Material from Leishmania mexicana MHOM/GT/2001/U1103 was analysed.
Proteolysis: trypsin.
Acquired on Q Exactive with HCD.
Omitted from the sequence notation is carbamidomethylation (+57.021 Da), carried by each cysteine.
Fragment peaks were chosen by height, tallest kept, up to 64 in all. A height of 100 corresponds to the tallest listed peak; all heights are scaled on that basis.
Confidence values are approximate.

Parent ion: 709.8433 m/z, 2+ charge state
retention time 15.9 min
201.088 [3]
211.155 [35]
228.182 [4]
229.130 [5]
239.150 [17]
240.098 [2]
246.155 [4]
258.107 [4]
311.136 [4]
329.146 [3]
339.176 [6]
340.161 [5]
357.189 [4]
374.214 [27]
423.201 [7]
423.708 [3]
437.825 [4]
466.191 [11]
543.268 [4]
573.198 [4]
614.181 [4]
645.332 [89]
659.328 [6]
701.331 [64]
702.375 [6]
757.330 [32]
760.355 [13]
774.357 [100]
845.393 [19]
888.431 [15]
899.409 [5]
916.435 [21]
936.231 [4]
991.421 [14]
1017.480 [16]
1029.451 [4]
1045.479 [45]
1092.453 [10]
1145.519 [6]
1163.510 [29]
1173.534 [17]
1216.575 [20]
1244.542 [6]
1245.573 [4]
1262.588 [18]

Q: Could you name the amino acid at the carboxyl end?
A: Arginine (R).

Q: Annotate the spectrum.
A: 201.088 [internal AE] | 228.182 [a2] | 229.130 [y2-NH3] | 239.150 [b2-NH3] | 240.098 [internal EQ-H2O] | 246.155 [y2] | 258.107 [internal EQ] | 311.136 [internal AEQ-H2O] | 329.146 [internal AEQ] | 357.189 [y3-NH3] | 374.214 [y3] | 423.201 [b8^2] | 645.332 [y6] | 659.328 [b6] | 701.331 [precursor-NH3^2] | 757.330 [b7-NH3] | 760.355 [y7] | 774.357 [b7] | 845.393 [b8] | 888.431 [a9] | 899.409 [b9-NH3] | 916.435 [b9] | 991.421 [y9] | 1017.480 [a10] | 1045.479 [b10] | 1163.510 [y11] | 1173.534 [b11] | 1262.588 [y12]

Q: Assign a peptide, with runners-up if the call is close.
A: RVATCADAAEQAR, 99%

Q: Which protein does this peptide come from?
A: Transmembrane protein (LMXM_31_0330, E9B2F4), residues 821 to 833.

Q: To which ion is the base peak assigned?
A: m/z 774.357 is b7: the first 7 residues (RVATCAD), charge 1+.

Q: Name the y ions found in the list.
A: y2, y3, y6, y7, y9, y11 and y12.